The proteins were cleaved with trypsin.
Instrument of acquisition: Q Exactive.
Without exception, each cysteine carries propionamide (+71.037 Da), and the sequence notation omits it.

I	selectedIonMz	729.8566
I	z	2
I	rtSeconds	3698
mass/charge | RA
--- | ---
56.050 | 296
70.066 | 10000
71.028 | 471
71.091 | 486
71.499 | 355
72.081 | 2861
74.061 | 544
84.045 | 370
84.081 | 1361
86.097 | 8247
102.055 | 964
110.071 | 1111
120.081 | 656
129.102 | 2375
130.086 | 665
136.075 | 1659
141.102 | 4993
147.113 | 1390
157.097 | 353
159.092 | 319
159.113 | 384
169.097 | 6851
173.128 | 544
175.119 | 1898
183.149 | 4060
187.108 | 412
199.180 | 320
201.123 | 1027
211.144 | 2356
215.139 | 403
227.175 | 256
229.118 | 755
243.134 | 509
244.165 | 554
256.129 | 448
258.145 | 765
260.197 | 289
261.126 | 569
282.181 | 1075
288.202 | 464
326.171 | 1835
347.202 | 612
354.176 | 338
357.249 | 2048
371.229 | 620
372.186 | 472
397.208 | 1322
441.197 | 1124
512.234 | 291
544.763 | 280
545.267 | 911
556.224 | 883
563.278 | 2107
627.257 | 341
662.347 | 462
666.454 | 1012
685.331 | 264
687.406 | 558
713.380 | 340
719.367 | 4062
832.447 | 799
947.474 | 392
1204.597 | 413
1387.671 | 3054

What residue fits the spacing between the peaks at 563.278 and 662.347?
The difference is 99.069, which corresponds to valine (V), residue mass 99.068.

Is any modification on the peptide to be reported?
The answer is yes: deamidation on N5.

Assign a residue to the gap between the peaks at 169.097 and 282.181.
Measured gap 113.084 versus residue mass 113.084: a match to leucine or isoleucine (L/I).

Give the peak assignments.
175.119 = y1 +R; 347.202 = y3 +AT; 563.278 = y5 +SE; 662.347 = y6 +V; 719.367 = y7 +G; 832.447 = y8 +I; 947.474 = y9 +D; 1387.671 = y13; 169.097 = b2 +AP; 282.181 = b3 +L; 397.208 = b4 +D; 512.234 = b5 +N(+0.98); 627.257 = b6 +D; 545.267 = y5-H2O; 685.331 = y13-H2O(2+); 141.102 = a2; 129.102 = GV-CO internal; 157.097 = GV internal; 159.113 = VS-CO internal; 183.149 = PL-CO internal; 187.108 = VS internal; 201.123 = LD-CO internal; 211.144 = PL internal; 229.118 = LD internal; 326.171 = PLD internal; 441.197 = PLDN(+0.98) internal; 556.224 = PLDN(+0.98)D internal; 70.066 = immonium P; 72.081 = immonium V; 74.061 = immonium T; 84.045 = immonium E-H2O; 86.097 = immonium L/I; 102.055 = immonium E

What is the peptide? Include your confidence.
1. APLDN(+0.98)DIGVSEATR - 99%

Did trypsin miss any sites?
The peptide contains none.